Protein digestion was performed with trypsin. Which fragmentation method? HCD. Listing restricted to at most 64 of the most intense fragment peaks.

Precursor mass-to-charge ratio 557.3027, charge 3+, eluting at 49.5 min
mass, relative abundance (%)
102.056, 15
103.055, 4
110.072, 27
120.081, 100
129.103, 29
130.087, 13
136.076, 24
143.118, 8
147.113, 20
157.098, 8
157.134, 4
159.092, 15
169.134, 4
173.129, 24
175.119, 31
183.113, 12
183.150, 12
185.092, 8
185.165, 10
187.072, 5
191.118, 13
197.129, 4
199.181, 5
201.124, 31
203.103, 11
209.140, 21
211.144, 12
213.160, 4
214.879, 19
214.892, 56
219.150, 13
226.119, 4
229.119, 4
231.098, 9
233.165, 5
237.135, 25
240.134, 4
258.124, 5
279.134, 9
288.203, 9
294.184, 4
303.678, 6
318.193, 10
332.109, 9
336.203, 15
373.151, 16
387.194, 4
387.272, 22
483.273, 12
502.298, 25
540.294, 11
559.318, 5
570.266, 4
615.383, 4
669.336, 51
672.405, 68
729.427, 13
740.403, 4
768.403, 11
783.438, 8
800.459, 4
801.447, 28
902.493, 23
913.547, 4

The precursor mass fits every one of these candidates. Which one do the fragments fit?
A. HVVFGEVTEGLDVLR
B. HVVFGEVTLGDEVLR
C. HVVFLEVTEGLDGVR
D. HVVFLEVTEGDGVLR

HVVFGEVTEGLDVLR, candidate A.

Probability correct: 99%
Interpreted peaks: y(1) at 175.12, y(2) at 288.20, y(3) at 387.27, y(4) at 502.30, y(5) at 615.38, y(6) at 672.41, y(7) at 801.45, y(8) at 902.49, b(2) at 237.14, b(3) at 336.20, b(4) at 483.27, b(5) at 540.29, b(6) at 669.34, b(7) at 768.40, y(7)-H2O at 783.44, b(3)-H2O at 318.19, a(2) at 209.14, int VT-CO at 173.13, int VT-H2O at 183.11, int VL-CO at 185.17, int GE at 187.07, int VT at 201.12, int TE-CO at 203.10, int VL at 213.16, int EV at 229.12, int TE at 231.10, immonium E at 102.06, immonium H at 110.07, immonium F at 120.08